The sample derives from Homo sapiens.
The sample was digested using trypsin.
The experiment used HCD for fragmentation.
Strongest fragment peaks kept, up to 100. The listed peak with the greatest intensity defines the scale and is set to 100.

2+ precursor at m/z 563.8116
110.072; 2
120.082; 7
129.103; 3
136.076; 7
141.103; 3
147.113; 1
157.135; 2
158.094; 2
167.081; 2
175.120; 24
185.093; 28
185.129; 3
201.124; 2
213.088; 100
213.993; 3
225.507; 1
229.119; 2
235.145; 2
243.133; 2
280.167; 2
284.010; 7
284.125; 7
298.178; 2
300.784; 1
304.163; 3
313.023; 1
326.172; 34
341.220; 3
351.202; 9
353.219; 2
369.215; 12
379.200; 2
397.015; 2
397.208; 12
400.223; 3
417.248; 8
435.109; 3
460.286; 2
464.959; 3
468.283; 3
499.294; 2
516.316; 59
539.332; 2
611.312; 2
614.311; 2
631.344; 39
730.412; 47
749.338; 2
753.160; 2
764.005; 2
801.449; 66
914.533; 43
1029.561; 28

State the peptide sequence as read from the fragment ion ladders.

Converting the precursor at m/z 563.8116 (2+) to neutral mass gives 1125.609 Da.

For the y series, read from the C-terminus and start from water plus a proton (19.018):
y1 175.120: +156.102 = R
y2 304.163: +129.043 = E
y3 417.248: +113.085 = L/I
y4 516.316: +99.068 = V
y5 631.344: +115.028 = D
y6 730.412: +99.068 = V
y7 801.449: +71.037 = A
y8 914.533: +113.084 = L/I
y9 1029.561: +115.028 = D
Taking the last y ion from MH+ leaves 97.05 = P

b ladder, read from the N-terminal end, beginning with a proton (1.007):
b2 213.088: +212.081 = a mass that would fit D + P
b3 326.172: +113.084 = L/I
b4 397.208: +71.036 = A

Record: peptide PDLAVDVLER, matched; mass 1125.603 Da, calculated. Telling L from I takes more than these masses.

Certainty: 99%
Explained peaks: 175.120 y1, 304.163 y2, 417.248 y3, 516.316 y4, 631.344 y5, 730.412 y6, 801.449 y7, 914.533 y8, 1029.561 y9, 213.088 b2, 326.172 b3, 397.208 b4, 158.094 y1-17, 400.223 y3-17, 499.294 y4-17, 614.311 y5-17, 379.200 b4-18, 185.093 a2, 298.178 a3, 369.215 a4, 157.135 internal-LA-28, 185.129 internal-LA, 201.124 internal-DL-28, 229.119 internal-DL, 243.133 internal-LE